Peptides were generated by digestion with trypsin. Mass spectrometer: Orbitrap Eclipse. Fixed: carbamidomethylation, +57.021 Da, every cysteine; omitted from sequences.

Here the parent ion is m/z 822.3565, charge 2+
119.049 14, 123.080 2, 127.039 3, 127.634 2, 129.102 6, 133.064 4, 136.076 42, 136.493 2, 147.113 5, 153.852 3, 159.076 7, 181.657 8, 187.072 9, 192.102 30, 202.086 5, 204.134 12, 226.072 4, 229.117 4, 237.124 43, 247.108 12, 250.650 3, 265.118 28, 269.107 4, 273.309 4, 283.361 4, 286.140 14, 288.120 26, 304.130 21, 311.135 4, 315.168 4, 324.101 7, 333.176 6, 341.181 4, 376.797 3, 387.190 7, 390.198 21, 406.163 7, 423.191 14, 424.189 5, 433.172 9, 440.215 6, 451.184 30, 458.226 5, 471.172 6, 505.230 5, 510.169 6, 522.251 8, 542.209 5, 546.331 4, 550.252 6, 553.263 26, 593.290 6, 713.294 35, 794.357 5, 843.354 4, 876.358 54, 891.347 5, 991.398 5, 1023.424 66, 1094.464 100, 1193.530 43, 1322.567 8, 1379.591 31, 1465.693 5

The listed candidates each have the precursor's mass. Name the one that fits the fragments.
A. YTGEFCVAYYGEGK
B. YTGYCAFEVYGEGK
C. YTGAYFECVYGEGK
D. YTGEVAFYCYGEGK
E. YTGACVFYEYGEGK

D; YTGEVAFYCYGEGK.

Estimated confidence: high, 99%
Fragment assignments: 147.113 [y1]; 204.134 [y2]; 333.176 [y3]; 390.198 [y4]; 553.263 [y5]; 713.294 [y6]; 876.358 [y7]; 1023.424 [y8]; 1094.464 [y9]; 1193.530 [y10]; 1322.567 [y11]; 1379.591 [y12]; 265.118 [b2]; 451.184 [b4]; 550.252 [b5]; 129.102 [y1-18]; 315.168 [y3-18]; 247.108 [b2-18]; 304.130 [b3-18]; 433.172 [b4-18]; 237.124 [a2]; 423.191 [a4]; 159.076 [int TG]; 187.072 [int GE]; 229.117 [int EV]; 286.140 [int GEV]; 288.120 [int TGE]; 324.101 [int YC]; 387.190 [int TGEV]; 471.172 [int FYC]; 510.169 [int CYGE]; 542.209 [int AFYC]; 136.076 [immonium Y]